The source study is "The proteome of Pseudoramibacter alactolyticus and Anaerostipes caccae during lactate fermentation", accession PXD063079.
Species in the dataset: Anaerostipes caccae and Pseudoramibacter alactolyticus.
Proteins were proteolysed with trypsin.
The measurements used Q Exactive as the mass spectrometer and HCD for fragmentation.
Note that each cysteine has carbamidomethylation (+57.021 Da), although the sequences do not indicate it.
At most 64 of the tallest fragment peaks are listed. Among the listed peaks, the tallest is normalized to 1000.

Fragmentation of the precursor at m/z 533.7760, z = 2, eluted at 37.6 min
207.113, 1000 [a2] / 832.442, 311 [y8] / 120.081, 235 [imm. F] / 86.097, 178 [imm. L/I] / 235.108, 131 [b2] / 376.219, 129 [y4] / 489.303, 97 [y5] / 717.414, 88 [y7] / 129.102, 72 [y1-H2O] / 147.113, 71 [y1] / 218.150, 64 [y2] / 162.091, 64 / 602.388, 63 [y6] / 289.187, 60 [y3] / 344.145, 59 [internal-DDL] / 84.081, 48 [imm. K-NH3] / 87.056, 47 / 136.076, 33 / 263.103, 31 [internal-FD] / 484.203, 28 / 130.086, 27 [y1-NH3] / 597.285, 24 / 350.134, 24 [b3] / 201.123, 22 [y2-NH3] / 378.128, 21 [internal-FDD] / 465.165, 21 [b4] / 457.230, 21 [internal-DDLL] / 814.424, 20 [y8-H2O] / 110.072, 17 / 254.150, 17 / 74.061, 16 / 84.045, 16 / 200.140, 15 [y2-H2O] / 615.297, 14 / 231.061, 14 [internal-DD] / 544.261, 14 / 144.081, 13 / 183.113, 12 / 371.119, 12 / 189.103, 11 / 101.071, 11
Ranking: {"SFDDLLSAAK": "very strong, 99%"}
Modified residues: none; Elemental formula: C47H75N11O17; Precursor mass error: +3.0 ppm; Intensity explained: 89%; Bonds covered: 8 of 9; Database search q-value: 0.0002; From protein: DUF4366 domain-containing protein (ANACAC_03697, B0MJ85); Organism: Anaerostipes caccae; Precursor neutral mass: 1065.537 Da; Residues the ladder does not order: S1-F2